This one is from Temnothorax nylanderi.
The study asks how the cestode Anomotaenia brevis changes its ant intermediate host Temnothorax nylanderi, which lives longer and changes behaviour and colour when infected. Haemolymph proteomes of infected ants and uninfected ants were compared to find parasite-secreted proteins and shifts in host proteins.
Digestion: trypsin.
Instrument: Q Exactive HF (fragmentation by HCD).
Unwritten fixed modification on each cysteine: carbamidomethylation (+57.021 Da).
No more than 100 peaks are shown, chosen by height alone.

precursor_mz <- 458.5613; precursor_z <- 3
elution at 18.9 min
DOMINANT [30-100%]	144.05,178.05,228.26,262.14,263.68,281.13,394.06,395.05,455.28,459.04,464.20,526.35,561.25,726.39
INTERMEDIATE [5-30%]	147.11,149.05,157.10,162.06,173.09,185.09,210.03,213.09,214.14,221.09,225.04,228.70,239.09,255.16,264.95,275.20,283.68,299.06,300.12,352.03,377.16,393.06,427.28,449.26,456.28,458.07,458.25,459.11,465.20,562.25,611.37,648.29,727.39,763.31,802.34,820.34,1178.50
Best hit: LRGQVGDSPSDDK
Reliability: confident, 99%
Mods: none | Chemical formula: C55H92N18O23 | Calculated monoisotopic mass: 1372.6583 Da | Intensity explained: 46% | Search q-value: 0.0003 | Neutral mass: 1372.662 Da
Peak assignments:
- b4, 455.28
- y5, 561.25
- y5 2+, 281.13
- b7, 726.39
- y2, 262.14
- y4, 464.20
- y1, 147.11
- b4 isotope, 456.28
- a4, 427.28
- y6, 648.29
- b7 isotope, 727.39
- b6, 611.37
- y5 isotope, 562.25
- VG internal, 157.10
- y8, 820.34
- y7, 763.31
- SP internal, 185.09
- y8-H2O, 802.34
- y3, 377.16
- y4 isotope, 465.20